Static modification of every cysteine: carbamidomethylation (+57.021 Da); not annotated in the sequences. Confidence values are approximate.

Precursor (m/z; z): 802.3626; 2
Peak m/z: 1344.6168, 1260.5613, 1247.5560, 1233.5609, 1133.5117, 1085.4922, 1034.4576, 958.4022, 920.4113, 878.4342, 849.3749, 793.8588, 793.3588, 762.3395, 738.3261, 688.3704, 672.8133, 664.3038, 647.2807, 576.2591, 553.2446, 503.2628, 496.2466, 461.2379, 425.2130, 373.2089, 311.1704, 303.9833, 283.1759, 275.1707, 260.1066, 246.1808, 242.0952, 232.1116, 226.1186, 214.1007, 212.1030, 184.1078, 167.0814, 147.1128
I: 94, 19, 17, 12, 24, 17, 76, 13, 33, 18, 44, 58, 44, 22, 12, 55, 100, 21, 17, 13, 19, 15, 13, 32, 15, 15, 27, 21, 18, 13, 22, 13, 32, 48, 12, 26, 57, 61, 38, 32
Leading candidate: QMPNVNASWDGEGAK
Assignment confidence: 0.99
Mods: none
Elemental formula: C67H102N20O24S
Theoretical neutral mass: 1602.7097 Da
Precursor error: +0.6 ppm
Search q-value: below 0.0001
From protein: Pyruvate dehydrogenase protein X component (PDHX, P22439)
Precursor neutral mass: 1602.711 Da
Interpreted peaks:
m/z 672.8133: y(13)(2+)
m/z 1344.6168: y(13)
m/z 1034.4576: y(10)
m/z 184.1078: int. PN-CO
m/z 793.8588: p-NH3(2+)
m/z 212.1030: int. PN
m/z 232.1116: a(2)
m/z 849.3749: y(8)
m/z 793.3588: p-H2O(2+)
m/z 920.4113: y(9)
m/z 147.1128: y(1)
m/z 242.0952: b(2)-H2O
m/z 461.2379: y(5)
m/z 311.1704: int. PNV
m/z 1133.5117: y(11)
m/z 260.1066: b(2)
m/z 762.3395: y(7)
m/z 664.3038: y(13)-NH3(2+)
m/z 553.2446: b(5)-NH3
m/z 1247.5560: y(12)
m/z 425.2130: int. PNVN
m/z 576.2591: y(6)
m/z 275.1707: y(3)
m/z 738.3261: y(14)(2+)

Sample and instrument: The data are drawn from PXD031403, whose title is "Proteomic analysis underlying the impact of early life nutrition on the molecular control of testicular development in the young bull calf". Sample from Bos taurus. Recorded for this sample: material: testes parenchyma. The peptides come from proteins digested with trypsin. Recorded with HCD fragmentation (instrument: Q Exactive).